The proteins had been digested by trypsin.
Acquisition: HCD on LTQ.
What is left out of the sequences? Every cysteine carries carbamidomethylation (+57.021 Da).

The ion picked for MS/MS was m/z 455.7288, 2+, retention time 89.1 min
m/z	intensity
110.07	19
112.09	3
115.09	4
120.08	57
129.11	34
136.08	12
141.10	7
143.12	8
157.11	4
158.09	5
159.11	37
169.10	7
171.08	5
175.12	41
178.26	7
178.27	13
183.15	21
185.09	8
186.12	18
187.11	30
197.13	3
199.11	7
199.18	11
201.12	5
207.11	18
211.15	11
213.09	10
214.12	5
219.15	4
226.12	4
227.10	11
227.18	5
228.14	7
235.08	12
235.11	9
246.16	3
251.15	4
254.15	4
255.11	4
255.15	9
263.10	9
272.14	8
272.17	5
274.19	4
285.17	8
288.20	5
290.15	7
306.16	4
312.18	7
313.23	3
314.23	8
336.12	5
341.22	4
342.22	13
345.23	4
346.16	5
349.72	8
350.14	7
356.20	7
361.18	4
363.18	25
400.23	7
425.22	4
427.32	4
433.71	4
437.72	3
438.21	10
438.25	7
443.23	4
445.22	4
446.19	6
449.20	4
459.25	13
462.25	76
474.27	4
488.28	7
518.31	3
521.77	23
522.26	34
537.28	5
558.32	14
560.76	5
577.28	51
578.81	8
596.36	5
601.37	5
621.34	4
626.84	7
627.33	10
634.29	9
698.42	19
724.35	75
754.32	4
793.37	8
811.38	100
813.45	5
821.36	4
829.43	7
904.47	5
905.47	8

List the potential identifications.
{"VSFDVGMR": "99%"}

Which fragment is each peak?
175.12 [y1+]; 306.16 [y2+]; 363.18 [y3+]; 462.25 [y4+]; 577.28 [y5+]; 724.35 [y6+]; 811.38 [y7+]; 187.11 [b2+]; 449.20 [b4+]; 157.11 [y1-H2O+]; 158.09 [y1-NH3+]; 346.16 [y3-NH3+]; 445.22 [y4-NH3+]; 793.37 [y7-H2O+]; 169.10 [b2-H2O+]; 159.11 [a2+]; 207.11 [int SF-CO]; 235.11 [int SF]; 263.10 [int FD]; 350.14 [int SFD]; 112.09 [immonium R-NH3]; 120.08 [immonium F]

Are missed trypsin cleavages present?
No site was missed.

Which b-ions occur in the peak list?
b2 and b4.